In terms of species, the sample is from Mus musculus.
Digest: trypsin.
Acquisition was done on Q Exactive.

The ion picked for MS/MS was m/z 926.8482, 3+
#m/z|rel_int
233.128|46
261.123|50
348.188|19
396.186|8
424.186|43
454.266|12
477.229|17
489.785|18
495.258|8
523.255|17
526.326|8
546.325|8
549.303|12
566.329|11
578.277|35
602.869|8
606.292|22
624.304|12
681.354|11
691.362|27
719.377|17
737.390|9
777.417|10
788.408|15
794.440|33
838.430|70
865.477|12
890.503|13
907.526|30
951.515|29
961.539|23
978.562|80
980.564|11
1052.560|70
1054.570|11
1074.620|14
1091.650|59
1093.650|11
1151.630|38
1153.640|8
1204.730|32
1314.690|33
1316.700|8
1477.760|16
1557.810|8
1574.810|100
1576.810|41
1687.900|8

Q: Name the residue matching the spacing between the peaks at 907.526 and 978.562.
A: That is a gap of 71.036, so it matches alanine (A) (residue mass 71.037).

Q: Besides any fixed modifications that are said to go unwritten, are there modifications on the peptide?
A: No, none.

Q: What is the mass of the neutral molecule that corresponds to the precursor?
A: The m/z less the proton mass (1.00728), all multiplied by 3, is 2777.523 Da.

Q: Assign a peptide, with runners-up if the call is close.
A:
  GPLNAIDLLAILPYYVTIFLTESNK (99%)

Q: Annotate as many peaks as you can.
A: 1574.810 = y13, 978.562 = b10, 838.430 = y7, 1052.560 = y9, 1091.650 = b11, 261.123 = internal PY, 233.128 = internal PY-CO, 424.186 = internal PYY, 1151.630 = y10, 578.277 = y5, 794.440 = b8, 1314.690 = y11, 1204.730 = b12, 907.526 = b9, 951.515 = y8, 691.362 = y6, 961.539 = b10-NH3, 348.188 = y3, 477.229 = y4, 523.255 = internal PYYV, 1477.760 = y12, 1074.620 = b11-NH3, 890.503 = b9-NH3, 549.303 = b6-NH3, 624.304 = internal PYYVT, 566.329 = b6, 681.354 = b7, 777.417 = b8-NH3, 737.390 = internal PYYVTI, 1687.900 = y14

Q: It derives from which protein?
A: Potassium voltage-gated channel subfamily B member 1 (Kcnb1, Q03717), residues 260 to 284.

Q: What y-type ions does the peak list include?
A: y3, y4, y5, y6, y7, y8, y9, y10, y11, y12, y13 and y14.

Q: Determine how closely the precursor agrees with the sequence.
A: Calculated m/z: 926.8491; error: -1.0 ppm.